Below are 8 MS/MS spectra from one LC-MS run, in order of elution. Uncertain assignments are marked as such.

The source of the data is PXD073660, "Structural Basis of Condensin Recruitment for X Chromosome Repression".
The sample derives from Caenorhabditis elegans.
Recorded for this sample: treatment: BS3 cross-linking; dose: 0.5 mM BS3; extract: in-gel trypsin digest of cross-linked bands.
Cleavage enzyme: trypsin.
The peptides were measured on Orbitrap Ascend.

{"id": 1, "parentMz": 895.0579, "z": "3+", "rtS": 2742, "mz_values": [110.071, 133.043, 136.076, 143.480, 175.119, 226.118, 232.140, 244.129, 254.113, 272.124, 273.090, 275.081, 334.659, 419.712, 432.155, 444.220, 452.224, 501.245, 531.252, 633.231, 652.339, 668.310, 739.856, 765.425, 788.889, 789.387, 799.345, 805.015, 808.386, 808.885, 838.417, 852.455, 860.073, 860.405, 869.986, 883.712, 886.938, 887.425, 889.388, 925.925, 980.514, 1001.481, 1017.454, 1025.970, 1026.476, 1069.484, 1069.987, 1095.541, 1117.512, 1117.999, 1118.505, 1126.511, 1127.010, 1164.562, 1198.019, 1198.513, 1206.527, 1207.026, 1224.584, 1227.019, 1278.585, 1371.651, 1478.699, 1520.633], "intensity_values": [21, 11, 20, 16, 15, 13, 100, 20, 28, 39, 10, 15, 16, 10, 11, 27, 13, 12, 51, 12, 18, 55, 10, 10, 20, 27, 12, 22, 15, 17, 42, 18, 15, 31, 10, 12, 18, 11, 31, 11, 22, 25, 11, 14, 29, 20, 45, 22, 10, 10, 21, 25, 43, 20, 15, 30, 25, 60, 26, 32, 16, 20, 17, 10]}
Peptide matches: {"(+27.99)-GSVC(+57.02)NSSNSFHSLNYYGIHSPDGR": "likely", "GS(+27.99)VC(+57.02)NSSNSFHSLNYYGIHSPDGR": "long shot"}
Interpreted peaks (first sequence):
110.071: Imm-H
133.043: Imm-C(cam)
136.076: Imm-Y
175.119: y1
232.140: y2
244.129: a3
254.113: b3-H2O
272.124: b3
275.081: int C(+57.02)N
334.659: y6++
419.712: y8++
432.155: b4
444.220: y4
452.224: int HSLN
501.245: y9++
531.252: y5
633.231: b6
668.310: y6
739.856: y13++
808.386: y14++
808.885: y14++ isotope
838.417: y8
889.388: prec-NH3+++
1001.481: y9
1017.454: y18-NH3++
1025.970: y18++
1026.476: y18++ isotope
1069.484: y19++
1069.987: y19++ isotope
1117.512: y20-H2O++
1117.999: y20-NH3++
1118.505: y20-NH3++ isotope
1126.511: y20++
1127.010: y20++ isotope
1198.019: y21-NH3++
1198.513: y21-NH3++ isotope
1206.527: y21++
1207.026: y21++ isotope
1278.585: y11
1478.699: y13

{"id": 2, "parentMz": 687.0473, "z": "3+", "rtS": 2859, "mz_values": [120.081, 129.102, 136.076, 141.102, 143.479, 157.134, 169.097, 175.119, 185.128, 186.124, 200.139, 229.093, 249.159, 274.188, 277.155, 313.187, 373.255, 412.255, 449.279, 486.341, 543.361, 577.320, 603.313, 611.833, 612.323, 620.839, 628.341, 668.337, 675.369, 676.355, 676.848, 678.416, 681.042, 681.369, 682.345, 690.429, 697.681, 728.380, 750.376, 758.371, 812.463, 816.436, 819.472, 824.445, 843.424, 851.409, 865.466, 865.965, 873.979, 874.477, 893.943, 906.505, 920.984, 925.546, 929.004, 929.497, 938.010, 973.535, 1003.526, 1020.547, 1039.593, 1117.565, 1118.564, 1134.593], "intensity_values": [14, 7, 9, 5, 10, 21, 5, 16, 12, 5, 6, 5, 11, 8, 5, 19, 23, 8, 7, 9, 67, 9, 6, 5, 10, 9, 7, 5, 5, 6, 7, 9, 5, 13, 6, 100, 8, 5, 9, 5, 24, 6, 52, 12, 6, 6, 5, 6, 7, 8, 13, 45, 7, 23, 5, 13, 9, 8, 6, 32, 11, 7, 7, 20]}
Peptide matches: {"LAQVK(+57.02)TNINNSEFGIVVR": "likely"}
Interpreted peaks:
120.081: Imm-F
157.134: a2
175.119: y1
185.128: b2
229.093: int NN
274.188: y2
313.187: b3
373.255: y3
412.255: b4
486.341: y4
543.361: y5
577.320: b10++
611.833: b11-H2O++
612.323: b11-NH3++
620.839: b11++
676.355: b12-H2O++
676.848: b12-NH3++
681.042: prec-H2O+++
681.369: y12++
690.429: y6
750.376: b13-NH3++
812.463: b7
819.472: y7
824.445: y14++
865.466: y15-NH3++
865.965: y15-NH3++ isotope
873.979: y15++
874.477: y15++ isotope
906.505: y8
925.546: b8
929.004: y16-H2O++
929.497: y16-NH3++
938.010: y16++
973.535: y17++
1003.526: y9-NH3
1020.547: y9
1039.593: b9
1117.565: y10-NH3
1118.564: y10-NH3 isotope
1134.593: y10

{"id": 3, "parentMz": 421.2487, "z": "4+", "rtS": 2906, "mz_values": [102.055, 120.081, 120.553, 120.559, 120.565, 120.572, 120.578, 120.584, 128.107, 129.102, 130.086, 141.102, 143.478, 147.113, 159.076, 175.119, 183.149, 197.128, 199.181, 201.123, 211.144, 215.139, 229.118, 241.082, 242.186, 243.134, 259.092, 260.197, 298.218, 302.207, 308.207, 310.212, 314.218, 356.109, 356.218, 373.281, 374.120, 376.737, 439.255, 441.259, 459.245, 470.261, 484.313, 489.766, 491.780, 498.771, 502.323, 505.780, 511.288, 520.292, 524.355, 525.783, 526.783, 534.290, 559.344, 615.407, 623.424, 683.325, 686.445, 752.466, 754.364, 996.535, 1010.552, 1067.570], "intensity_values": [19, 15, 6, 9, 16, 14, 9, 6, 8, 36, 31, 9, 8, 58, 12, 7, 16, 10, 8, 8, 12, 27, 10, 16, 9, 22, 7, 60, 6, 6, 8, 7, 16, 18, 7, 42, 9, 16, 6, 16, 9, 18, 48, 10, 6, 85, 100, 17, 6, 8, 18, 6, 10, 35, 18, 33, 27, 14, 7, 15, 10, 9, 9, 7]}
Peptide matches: {"KK(+57.02)PLVEEDALEILK": "long shot", "(+57.02)-KKPLVEEDALEILK": "long shot", "K(+57.02)KPLVEEDALEILK": "long shot"}
Interpreted peaks (first sequence):
102.055: Imm-E
129.102: y1-H2O
130.086: y1-NH3
147.113: y1
183.149: int PL-CO
201.123: int VE-CO
211.144: int PL
215.139: int LE-CO
229.118: int VE
241.082: int EE-H2O
242.186: y2-H2O
243.134: int LE
259.092: int EE
260.197: y2
308.207: y5++
310.212: int PLV
314.218: b2
356.109: int EED-H2O
356.218: int LEI
373.281: y3
374.120: int EED
376.737: b6++
439.255: int PLVE
441.259: b7++
484.313: y4-H2O
489.766: b8-H2O++
498.771: b8++
502.323: y4
524.355: b4
534.290: b9++
615.407: y5
623.424: b5
683.325: int PLVEED
686.445: y6
752.466: b6
996.535: b8
1067.570: b9

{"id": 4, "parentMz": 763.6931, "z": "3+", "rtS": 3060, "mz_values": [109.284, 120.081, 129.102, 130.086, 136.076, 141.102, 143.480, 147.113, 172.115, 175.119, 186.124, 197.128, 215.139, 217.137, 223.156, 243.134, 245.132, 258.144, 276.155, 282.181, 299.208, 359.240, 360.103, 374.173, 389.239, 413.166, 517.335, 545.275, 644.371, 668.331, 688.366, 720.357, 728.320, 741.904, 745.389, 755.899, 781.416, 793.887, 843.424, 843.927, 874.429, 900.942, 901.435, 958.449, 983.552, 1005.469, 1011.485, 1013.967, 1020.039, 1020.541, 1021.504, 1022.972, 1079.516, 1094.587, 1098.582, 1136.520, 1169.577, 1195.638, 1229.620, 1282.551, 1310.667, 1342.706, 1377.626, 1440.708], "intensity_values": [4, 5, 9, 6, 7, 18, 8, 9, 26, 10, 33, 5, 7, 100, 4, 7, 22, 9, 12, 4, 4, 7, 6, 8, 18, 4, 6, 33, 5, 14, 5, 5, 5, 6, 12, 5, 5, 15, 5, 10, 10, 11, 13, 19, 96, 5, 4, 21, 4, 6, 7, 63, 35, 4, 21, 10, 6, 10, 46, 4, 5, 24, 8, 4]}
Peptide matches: {"MLEDDVFEDTANKIC(+47.98)KLEK": "very likely"}
Interpreted peaks:
120.081: Imm-F
129.102: y1-H2O
130.086: y1-NH3
147.113: y1
215.139: int LE-CO
217.137: a2
243.134: int LE
245.132: b2
258.144: y2-H2O
276.155: y2
360.103: int EDD
374.173: b3
389.239: y3
517.335: y4
668.331: y5
720.357: y12++
781.416: y6
793.887: y13++
843.424: y14++
843.927: y14++ isotope
900.942: y15++
958.449: y16++
1013.967: y17-H2O++
1022.972: y17++
1079.516: y18++
1094.587: y9
1195.638: y10
1310.667: y11

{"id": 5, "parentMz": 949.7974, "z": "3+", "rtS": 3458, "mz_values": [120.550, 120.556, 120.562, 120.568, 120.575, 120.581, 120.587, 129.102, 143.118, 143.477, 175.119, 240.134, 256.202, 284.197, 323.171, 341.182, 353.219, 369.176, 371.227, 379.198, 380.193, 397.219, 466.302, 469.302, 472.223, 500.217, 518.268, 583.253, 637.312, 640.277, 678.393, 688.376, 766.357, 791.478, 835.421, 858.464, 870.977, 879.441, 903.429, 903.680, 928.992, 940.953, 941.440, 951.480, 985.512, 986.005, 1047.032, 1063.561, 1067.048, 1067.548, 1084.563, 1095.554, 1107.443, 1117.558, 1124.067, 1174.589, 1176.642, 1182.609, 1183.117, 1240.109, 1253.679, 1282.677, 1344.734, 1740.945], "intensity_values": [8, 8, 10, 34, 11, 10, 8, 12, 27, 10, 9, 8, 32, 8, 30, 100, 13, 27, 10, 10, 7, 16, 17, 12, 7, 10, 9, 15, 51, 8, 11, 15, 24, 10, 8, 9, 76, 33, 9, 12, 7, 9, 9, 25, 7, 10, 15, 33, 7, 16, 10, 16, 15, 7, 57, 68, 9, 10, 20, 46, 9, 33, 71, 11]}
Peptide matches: {"TN(-17.03)GIMTGGYNDPGNKPALIALEPMYAR": "likely"}
Interpreted peaks:
175.119: y1
341.182: a4
369.176: b4
397.219: int PGNK
466.302: int PALIA
472.223: a5
500.217: b5
583.253: b6-H2O
637.312: y5
640.277: b7-H2O
766.357: y6
870.977: y16++
879.441: y7
940.953: b19-NH3++
985.512: y18++
986.005: y18++ isotope
1063.561: y9
1067.048: y19++
1067.548: y19++ isotope
1095.554: y20++
1107.443: b11
1124.067: y21++
1174.589: y22++
1176.642: y10
1240.109: y23++
1344.734: y12
1740.945: y16

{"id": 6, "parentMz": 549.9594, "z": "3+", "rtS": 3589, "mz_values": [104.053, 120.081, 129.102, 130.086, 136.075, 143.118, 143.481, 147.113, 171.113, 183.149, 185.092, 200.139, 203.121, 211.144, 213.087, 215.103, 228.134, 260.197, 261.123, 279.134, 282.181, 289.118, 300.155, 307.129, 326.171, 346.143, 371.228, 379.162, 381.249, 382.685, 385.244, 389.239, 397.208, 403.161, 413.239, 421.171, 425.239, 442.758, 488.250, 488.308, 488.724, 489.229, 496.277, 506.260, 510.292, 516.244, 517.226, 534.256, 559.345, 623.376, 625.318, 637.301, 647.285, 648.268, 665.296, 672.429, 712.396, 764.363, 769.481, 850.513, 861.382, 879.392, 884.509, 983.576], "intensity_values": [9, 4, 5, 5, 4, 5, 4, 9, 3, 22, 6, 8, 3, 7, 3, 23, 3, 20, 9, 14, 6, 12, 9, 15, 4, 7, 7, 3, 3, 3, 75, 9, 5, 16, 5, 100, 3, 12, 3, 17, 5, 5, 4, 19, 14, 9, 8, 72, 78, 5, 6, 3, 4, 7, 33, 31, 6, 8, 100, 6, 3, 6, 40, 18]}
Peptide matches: {"(+42.01)-TYNIMVDPIAVEIK": "likely"}
Interpreted peaks:
104.053: Imm-M
129.102: y1-H2O
130.086: y1-NH3
136.075: Imm-Y
143.118: int AV-CO
147.113: y1
171.113: int AV
183.149: int PI-CO
185.092: int DP-CO
200.139: int NI-CO
211.144: int PI
213.087: int DP
215.103: int VD
228.134: int NI
260.197: y2
279.134: a2
282.181: int PIA
289.118: b2-H2O
300.155: int AVE
307.129: b2
326.171: int DPI
346.143: int MVD
371.228: y3-H2O
381.249: int PIAV
385.244: y7++
389.239: y3
397.208: int DPIA
403.161: b3-H2O
413.239: int IAVE
421.171: b3
425.239: int VDPI
442.758: y8++
488.308: y4
506.260: a4
510.292: int PIAVE
516.244: b4-H2O
517.226: b4-NH3
534.256: b4
559.345: y5
623.376: int PIAVEI
637.301: a5
647.285: b5-H2O
648.268: b5-NH3
665.296: b5
672.429: y6
764.363: b6
769.481: y7
861.382: b7-H2O
879.392: b7
884.509: y8
983.576: y9

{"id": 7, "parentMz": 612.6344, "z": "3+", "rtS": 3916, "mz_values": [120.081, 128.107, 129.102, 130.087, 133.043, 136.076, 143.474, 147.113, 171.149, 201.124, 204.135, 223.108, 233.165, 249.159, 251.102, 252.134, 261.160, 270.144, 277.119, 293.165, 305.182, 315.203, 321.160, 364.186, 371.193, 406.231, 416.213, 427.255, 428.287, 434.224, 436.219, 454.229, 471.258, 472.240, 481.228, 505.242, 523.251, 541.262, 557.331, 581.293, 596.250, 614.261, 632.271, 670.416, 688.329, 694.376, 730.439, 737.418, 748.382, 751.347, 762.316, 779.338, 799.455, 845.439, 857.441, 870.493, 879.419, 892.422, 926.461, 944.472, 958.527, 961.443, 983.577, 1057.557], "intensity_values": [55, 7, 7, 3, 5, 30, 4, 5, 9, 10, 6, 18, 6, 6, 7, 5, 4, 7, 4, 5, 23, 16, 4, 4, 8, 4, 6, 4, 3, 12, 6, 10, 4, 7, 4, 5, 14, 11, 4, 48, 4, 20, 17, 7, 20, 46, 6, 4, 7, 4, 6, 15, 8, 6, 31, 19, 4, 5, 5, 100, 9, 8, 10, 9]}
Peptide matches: {"(+42.01)-INTTC(+57.02)FISYIFETGK": "very likely"}
Interpreted peaks:
120.081: Imm-F
128.107: a1
129.102: y1-H2O
130.087: y1-NH3
133.043: Imm-C(cam)
136.076: Imm-Y
147.113: y1
201.124: int IS
204.135: y2
223.108: int SY-CO
233.165: int FI-CO
251.102: int SY
252.134: b2-H2O
261.160: int FI
270.144: b2
277.119: int FE
305.182: y3
364.186: int ISY
371.193: b3
416.213: y4-H2O
434.224: y4
454.229: b4-H2O
472.240: b4
581.293: y5
614.261: b5-H2O
632.271: b5
694.376: y6
751.347: a6
762.316: b6-NH3
779.338: b6
857.441: y7
892.422: b7
926.461: y8-H2O
944.472: y8
961.443: b8-H2O
1057.557: y9

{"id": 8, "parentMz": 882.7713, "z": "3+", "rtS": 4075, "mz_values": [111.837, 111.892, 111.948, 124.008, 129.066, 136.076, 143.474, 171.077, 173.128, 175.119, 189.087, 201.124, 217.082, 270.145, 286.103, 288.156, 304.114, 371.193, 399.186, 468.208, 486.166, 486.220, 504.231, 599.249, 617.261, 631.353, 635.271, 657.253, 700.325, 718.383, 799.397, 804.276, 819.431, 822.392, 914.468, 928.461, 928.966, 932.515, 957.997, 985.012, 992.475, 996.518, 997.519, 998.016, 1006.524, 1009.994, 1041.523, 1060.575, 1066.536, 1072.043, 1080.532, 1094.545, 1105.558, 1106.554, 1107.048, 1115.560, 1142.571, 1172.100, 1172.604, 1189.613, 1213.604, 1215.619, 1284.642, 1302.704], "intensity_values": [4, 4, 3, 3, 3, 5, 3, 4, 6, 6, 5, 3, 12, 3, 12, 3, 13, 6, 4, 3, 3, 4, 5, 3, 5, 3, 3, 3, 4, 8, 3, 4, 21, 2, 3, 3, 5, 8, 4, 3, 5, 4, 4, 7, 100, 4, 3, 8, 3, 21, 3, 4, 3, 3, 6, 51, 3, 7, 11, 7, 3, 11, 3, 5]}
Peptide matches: no peptide assigned